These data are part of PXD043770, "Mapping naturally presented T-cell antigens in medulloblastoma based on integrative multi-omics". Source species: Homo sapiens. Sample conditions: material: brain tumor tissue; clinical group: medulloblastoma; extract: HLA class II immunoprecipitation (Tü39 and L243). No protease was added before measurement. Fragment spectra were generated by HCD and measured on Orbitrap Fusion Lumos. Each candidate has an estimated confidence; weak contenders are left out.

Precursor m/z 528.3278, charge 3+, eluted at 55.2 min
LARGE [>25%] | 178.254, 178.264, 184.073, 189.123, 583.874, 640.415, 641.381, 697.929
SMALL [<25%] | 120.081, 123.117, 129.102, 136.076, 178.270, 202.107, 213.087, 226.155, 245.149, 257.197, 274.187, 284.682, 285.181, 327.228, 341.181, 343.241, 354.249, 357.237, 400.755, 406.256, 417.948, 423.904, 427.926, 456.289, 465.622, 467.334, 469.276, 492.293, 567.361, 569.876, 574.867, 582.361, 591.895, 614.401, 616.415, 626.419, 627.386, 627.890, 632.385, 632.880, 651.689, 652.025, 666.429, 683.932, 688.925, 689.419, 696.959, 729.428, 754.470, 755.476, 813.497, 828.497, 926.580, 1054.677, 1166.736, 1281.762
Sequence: DPKKLFVPRTVIIG (0.99)
Formula: C75H127N19O18
Theoretical neutral mass: 1581.9606 Da
Matched intensity: 50%
Bonds covered: 9 of 13
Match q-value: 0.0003
Protein's organism: Homo sapiens
Stretches of unproven order: D1-P2, P8-V11
What each peak is:
189.123: y2
755.476: y7
213.087: b2
341.181: b3
469.276: b4
582.361: b5
729.428: b6
828.497: b7
1281.762: b11
641.381: b11^2
697.929: b12^2
754.470: b13^2
640.415: y6-H2O
632.385: b11-H2O^2
632.880: b11-NH3^2
688.925: b12-H2O^2
689.419: b12-NH3^2
226.155: internal PK
257.197: internal KK
354.249: internal PKK
467.334: internal PKKL
567.361: internal PRTVI
614.401: internal PKKLF
120.081: Imm-F